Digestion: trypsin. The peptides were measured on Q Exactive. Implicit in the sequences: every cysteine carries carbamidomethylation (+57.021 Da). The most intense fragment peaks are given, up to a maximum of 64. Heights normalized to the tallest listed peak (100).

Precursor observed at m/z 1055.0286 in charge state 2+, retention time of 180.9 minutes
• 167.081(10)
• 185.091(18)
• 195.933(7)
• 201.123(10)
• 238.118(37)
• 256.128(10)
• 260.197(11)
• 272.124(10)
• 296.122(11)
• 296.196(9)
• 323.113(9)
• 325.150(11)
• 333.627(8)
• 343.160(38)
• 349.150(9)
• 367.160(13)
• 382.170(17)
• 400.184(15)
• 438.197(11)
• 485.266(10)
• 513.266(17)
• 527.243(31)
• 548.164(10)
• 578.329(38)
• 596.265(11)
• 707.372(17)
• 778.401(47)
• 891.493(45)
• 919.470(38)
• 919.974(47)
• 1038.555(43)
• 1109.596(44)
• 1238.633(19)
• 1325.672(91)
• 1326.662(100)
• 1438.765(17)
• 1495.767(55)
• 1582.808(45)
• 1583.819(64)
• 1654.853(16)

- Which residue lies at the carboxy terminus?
  Lysine, K.

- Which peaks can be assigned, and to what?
    260.197 y2 +LK
  578.329 y5 +NGF
  707.372 y6 +E
  778.401 y7 +A
  891.493 y8 +L
  1038.555 y9 +F
  1109.596 y10 +A
  1238.633 y11 +E
  1325.672 y12 +S
  1438.765 y13 +I
  1495.767 y14 +G
  1582.808 y15 +S
  919.470 y18^2 +PSA
  272.124 b3 +AAE
  527.243 b6 +PSA
  438.197 b5-H2O
  596.265 b7-H2O
  167.081 int. PS-H2O
  185.091 int. PS
  201.123 int. IS
  238.118 int. PSA-H2O
  256.128 int. PSA
  343.160 int. PSAS
  400.184 int. PSASG
  513.266 int. PSASGI
  919.974 y18^2 isotope
  1583.819 y15 isotope

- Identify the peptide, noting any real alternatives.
  AAEPSASGISEAFLAENGFLK (0.99)

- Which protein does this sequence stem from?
  Riboflavin synthase (ribC, Q9HWX3), residues 199 to 219.

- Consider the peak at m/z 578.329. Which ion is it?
  What appears at m/z 578.329 is y5, namely the last 5 residues (NGFLK), charge 1+.

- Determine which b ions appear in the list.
  b3 and b6.

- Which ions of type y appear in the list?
  y2, y5, y6, y7, y8, y9, y10, y11, y12, y13, y14, y15 and y18.